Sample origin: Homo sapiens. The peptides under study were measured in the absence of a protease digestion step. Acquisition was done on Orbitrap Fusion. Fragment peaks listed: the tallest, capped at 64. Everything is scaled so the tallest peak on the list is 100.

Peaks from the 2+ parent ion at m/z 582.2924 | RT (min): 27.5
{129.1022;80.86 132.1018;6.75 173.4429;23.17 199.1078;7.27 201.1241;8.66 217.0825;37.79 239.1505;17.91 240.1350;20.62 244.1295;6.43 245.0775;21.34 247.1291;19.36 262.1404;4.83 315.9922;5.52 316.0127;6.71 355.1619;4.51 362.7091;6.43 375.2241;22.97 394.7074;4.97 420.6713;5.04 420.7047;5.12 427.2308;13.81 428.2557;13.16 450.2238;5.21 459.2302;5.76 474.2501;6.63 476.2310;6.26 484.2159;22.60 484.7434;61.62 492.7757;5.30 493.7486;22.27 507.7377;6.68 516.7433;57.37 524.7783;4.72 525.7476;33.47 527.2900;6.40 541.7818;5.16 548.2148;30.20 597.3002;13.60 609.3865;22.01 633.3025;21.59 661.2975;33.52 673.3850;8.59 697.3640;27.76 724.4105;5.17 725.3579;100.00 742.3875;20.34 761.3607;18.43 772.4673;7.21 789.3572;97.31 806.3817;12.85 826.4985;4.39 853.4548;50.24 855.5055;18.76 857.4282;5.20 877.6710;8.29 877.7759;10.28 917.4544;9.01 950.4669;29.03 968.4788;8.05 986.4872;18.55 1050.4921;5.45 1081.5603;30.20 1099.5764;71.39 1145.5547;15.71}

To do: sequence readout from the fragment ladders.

The precursor is at m/z 582.2924, its charge is 2+, and its neutral mass is 1162.570 Da.

Stepping through the y ions from the C-terminus, beginning from water plus a proton (19.018):
y1 132.1018: +113.0840 = L/I
y2 247.1291: +115.0273 = D
y3 375.2241: +128.0950 = K
y? 772.4673: +397.2432 = unidentified residues
From: last y ion; to: whole peptide (MH+); difference: 391.11 = unidentified residues

The b ladder begins at 1.007 (a proton) and is read from the N-terminus:
b2 245.0775: +244.0702 = a gap that fits D + E, or M(+15.99) + P (order open)
b4 548.2148: +303.1373 = a gap that fits M(+15.99) + R (order open)
b5 661.2975: +113.0827 = L/I
b6 789.3572: +128.0597 = Q
b7 917.4544: +128.0972 = K
Remaining mass between the last b ion and MH+ - H2O: 228.11 = a gap that fits D + L/I, or E + V, or M + P (order open)

Across the two ladders, b 245.0775 to the complement of y 772.4673: 147.04 = M(+15.99)
Across the two ladders, b 548.2148 to the complement of y 772.4673: 156.10 = R

Result: (244.0702 Da)M(ox)RLQKDL, incomplete where a mass is shown. L stands for leucine or isoleucine, which have the same mass.

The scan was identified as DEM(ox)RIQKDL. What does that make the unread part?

DE accounts for the 244.0702 gap (calc. 244.070).
Whole peptide: calculated 1162.565 Da, measured 1162.570.

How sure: almost certain
Annotation:
132.1018,y1
217.0825,a2
245.0775,b2
247.1291,y2
375.2241,y3
450.2238,b7-H2O(2+)
459.2302,b7(2+)
484.2159,b4-CH4SO
492.7757,y8-CH4SO(2+)
507.7377,b8-H2O(2+)
516.7433,b8(2+)
524.7783,y8(2+)
548.2148,b4
597.3002,b5-CH4SO
633.3025,a5
661.2975,b5
725.3579,b6-CH4SO
761.3607,a6
772.4673,y6
789.3572,b6
853.4548,b7-CH4SO
855.5055,y7-CH4SO
917.4544,b7
968.4788,b8-CH4SO